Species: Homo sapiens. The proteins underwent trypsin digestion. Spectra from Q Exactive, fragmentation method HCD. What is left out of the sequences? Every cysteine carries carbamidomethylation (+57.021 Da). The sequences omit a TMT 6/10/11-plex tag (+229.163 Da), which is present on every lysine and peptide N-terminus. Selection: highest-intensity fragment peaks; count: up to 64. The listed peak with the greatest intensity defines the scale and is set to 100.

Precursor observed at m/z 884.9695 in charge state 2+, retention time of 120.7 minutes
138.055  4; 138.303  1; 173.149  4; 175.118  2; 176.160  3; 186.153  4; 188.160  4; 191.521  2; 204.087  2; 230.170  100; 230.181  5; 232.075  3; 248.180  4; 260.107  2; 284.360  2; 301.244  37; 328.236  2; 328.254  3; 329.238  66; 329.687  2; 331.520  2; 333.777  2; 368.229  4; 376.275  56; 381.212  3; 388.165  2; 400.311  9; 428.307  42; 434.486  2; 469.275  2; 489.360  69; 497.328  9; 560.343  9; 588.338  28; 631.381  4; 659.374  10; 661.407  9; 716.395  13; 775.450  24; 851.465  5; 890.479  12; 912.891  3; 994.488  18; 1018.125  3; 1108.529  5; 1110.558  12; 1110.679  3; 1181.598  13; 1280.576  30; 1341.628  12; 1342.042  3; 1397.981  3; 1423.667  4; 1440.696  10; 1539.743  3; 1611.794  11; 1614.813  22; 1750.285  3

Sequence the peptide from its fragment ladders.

The precursor's neutral mass is 1767.924 Da, given m/z 884.9695 and charge 2+.

Take water plus a proton (19.018) as the start and read the y series from the C-terminus:
y1 376.275: +357.257 = K(+229.16)
y2 489.360: +113.085 = L/I
y4 661.407: +172.047 = a gap, perhaps D + G
y5 775.450: +114.043 = N
y6 890.479: +115.029 = D
y8 1110.558: +220.079 = a gap, perhaps G + Y
y9 1181.598: +71.040 = A
y10 1341.628: +160.030 = C(+57.02)
y11 1440.696: +99.068 = V
MH+ exceeds the last y ion by 328.24, corresponding to V with the terminal +229.16

b series from the N-terminal end, starting value H+ (1.007):
b1 329.238: +328.231 = V with the terminal +229.16
b2 428.307: +99.069 = V
b3 588.338: +160.031 = C(+57.02)
b4 659.374: +71.036 = A
b5 716.395: +57.021 = G
b7 994.488: +278.093 = a gap, perhaps D + Y, or F + M, or M + M(+15.99)
b8 1108.529: +114.041 = N
b10 1280.576: +172.047 = a gap, perhaps D + G
Taking water and the last b ion from MH+ leaves 470.35 = a gap, perhaps K(+229.16) + L/I

Between the cleavages of b 716.395 and y 890.479, by the precursor mass: 163.07 = Y

Putting the steps together: VVCAGYDN{172.047}LK. This is not a full sequence. L is written for L/I.

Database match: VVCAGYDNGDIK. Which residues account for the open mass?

GD weighs 172.048, for the gap of 172.047.
Calculated mass 1767.923 Da; observed 1767.924 Da.

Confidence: 0.99
Ions assigned: 376.275 = y1, 489.360 = y2, 661.407 = y4, 775.450 = y5, 890.479 = y6, 1110.558 = y8, 1181.598 = y9, 1341.628 = y10, 1440.696 = y11, 329.238 = b1, 428.307 = b2, 588.338 = b3, 659.374 = b4, 716.395 = b5, 994.488 = b7, 1108.529 = b8, 1280.576 = b10, 1423.667 = y11-NH3, 301.244 = a1, 400.311 = a2, 560.343 = a3, 631.381 = a4, 232.075 = int(CA), 260.107 = int(VC), 388.165 = int(VCAG), 230.170 = tag ion